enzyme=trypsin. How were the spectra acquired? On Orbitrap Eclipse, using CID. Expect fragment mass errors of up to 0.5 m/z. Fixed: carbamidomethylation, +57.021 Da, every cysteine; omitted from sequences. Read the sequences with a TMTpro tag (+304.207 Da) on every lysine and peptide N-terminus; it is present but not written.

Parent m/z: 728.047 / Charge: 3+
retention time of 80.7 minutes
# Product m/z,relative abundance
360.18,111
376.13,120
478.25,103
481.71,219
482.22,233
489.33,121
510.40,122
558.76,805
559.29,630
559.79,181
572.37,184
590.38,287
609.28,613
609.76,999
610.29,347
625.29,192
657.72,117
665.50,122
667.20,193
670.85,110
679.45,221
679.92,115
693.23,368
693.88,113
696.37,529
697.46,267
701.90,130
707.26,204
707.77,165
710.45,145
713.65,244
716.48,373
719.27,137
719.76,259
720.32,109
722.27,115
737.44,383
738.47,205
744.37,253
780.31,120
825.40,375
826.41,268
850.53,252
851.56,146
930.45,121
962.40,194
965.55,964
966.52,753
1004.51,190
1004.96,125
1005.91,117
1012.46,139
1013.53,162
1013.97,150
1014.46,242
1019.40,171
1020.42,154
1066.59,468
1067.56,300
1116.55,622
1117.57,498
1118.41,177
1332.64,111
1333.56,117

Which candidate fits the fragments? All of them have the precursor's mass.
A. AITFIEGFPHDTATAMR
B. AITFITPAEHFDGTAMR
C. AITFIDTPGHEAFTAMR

Pick C, AITFIDTPGHEAFTAMR.

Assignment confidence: 99%
Annotation: 360.18: y3-NH3 | 376.13: b1 | 478.25: y4 | 482.22: y8²⁺ | 489.33: b2 | 510.40: y9²⁺ | 558.76: y10²⁺ | 572.37: b3-H2O | 590.38: b3 | 609.76: y11²⁺ | 625.29: y5 | 679.45: b10²⁺ | 696.37: y6 | 697.46: y6+i | 722.27: p-H2O³⁺ | 737.44: b4 | 738.47: b4+i | 744.37: b11²⁺ | 825.40: y7 | 850.53: b5 | 851.56: b5+i | 962.40: y8 | 965.55: b6 | 966.52: b6+i | 1004.51: b16²⁺ | 1019.40: y9 | 1066.59: b7 | 1067.56: b7+i | 1116.55: y10 | 1117.57: y10+i | 1332.64: y12 | 1333.56: y12+i